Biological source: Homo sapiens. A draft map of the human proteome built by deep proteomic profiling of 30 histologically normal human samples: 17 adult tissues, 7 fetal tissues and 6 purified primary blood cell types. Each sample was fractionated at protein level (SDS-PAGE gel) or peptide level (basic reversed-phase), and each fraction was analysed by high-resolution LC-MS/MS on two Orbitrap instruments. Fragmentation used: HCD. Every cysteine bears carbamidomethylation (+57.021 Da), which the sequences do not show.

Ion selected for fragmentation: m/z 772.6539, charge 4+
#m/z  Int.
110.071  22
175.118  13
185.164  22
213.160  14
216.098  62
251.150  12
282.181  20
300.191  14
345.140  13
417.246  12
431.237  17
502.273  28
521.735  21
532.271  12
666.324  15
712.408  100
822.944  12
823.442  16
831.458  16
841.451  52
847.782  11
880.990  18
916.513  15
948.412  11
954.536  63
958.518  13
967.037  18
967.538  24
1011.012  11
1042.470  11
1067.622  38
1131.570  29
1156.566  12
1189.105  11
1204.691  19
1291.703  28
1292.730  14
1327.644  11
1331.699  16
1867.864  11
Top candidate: SQEALHTQM[Oxidation]LTAVQEISHLIEPLANAAR 99%
PTMs: oxidation on M9 | Molecular formula: C132H219N39O44S | Monoisotopic mass: 3086.5819 Da | Precursor error: +1.5 ppm | Intensity explained: 78% | Bonds covered: 17 of 27 | Protein match: Talin-1 (TLN1, Q9Y490) | Species: Homo sapiens | Measured neutral mass: 3086.586 Da | Residues whose order the peaks leave open: S1-Q2, A4-H6, T7-M9, Q14-I16, P22-L23, N25-A27
Explained peaks: y7 = 712.408 | y9 = 954.536 | b2 = 216.098 | y8 = 841.451 | y10 = 1067.622 | y5 = 502.273 | y12 = 1291.703 | y18 2+ 13C = 967.538 | immonium H = 110.071 | b9 2+ = 521.735 | internal-PLA = 282.181 | y11 = 1204.691 | y18 2+ = 967.037 | y16 2+ = 880.990 | y4 = 431.237 | y8-H2O = 823.442 | y15 2+ = 831.458 | y17 2+ = 916.513 | b6 = 666.324 | y1 = 175.118 | y18-NH3 2+ = 958.518 | b3 = 345.140 | internal-LH = 251.150 | y15-NH3 2+ = 822.944 | b9 = 1042.470 | b18 2+ = 1011.012 | b12 = 1327.644